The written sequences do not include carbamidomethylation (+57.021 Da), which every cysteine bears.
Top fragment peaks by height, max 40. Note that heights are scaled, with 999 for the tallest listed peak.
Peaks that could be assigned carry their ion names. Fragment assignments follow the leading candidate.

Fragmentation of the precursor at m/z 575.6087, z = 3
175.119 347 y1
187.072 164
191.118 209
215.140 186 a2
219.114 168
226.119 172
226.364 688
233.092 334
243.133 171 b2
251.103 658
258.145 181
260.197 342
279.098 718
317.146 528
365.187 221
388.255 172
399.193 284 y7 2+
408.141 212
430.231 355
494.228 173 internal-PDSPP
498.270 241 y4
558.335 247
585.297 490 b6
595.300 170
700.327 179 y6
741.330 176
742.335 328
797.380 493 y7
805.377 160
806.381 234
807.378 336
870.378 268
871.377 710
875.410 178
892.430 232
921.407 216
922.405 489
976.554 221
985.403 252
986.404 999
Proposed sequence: LEAAEAAGGASPDSPPER [fairly high, 90%]
Modifications: none
Elemental formula: C71H113N21O29
Calculated mass: 1723.8013 Da
Mass error: +1.7 ppm
Explained intensity: 20%
Bonds covered: 6 of 17
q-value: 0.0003
Protein: Voltage-dependent calcium channel beta subunit-associated regulatory protein (CBARP, Q8N350)
Location: 386-403
Taxon: Homo sapiens
Observed mass: 1723.804 Da
Order not fixed by the main ion series: L1-E2, A3-A6, A7-S11, D13-S14, P15-E17

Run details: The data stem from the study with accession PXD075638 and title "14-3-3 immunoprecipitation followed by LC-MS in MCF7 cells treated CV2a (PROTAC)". In terms of species, the sample is from Homo sapiens. Pan-14-3-3 antibody immunoprecipitation from 1 mg lysate on protein A/G magnetic beads, on-bead trypsin digestion, C18 desalting; nanoLC C18 50 cm, 68 min gradient, Orbitrap Exploris 480, DDA HCD positive mode. Recorded for this sample: strain: MCF7; material: cells; extract: pan-14-3-3 immunoprecipitation. Enzymatic digestion was performed using trypsin. Acquisition: HCD on Orbitrap Exploris 480.